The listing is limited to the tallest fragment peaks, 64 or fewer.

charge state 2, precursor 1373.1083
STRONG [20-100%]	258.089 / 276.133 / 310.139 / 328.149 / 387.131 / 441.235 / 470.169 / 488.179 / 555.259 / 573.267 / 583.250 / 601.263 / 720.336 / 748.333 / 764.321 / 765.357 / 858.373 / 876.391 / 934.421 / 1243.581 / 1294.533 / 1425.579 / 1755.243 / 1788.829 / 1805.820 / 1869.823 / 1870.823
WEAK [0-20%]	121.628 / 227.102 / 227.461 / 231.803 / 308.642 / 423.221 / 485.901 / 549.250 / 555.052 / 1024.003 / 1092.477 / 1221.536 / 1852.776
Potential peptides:
#1 C(+57.02)PETLFQPSFIGM(+15.99)ESAGIHETTYN (highly likely, 90%)
Mass error: -2.8 ppm
Explained intensity: 78%
Bond coverage: 11 of 23
Neutral mass: 2744.202 Da
Order not fixed by the main ion series: C1-P2, P8-I11, G12-M13, S15-A16, G17-I18, H19-N24
Peaks accounted for: b3 387.131; b5-H2O 583.250; y17 isotope 1870.823; b4 488.179; b6 748.333; b7 876.391; b4-H2O 470.169; y17-CH4SO 1805.820; b5 601.263; y17 1869.823; y6 764.321; int(PET-H2O) 310.139; a5 573.267; y13 1425.579; b2 258.089; int(PET) 328.149; b7-H2O 858.373; a6 720.336; int(FQ) 276.133; int(PETL) 441.235; y8 934.421; y17-NH3 1852.776; y11 1221.536; y10 1092.477; int(PE) 227.102

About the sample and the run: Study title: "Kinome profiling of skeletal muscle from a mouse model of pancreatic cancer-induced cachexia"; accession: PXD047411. This sample is of Mus musculus origin. Experimental condition: strain: C57BL/6J; material: quadriceps muscle; extract: multiplexed kinase inhibitor bead enrichment. The protease here was trypsin. The peptide ions were fragmented by HCD; the mass spectrometer was Q Exactive HF.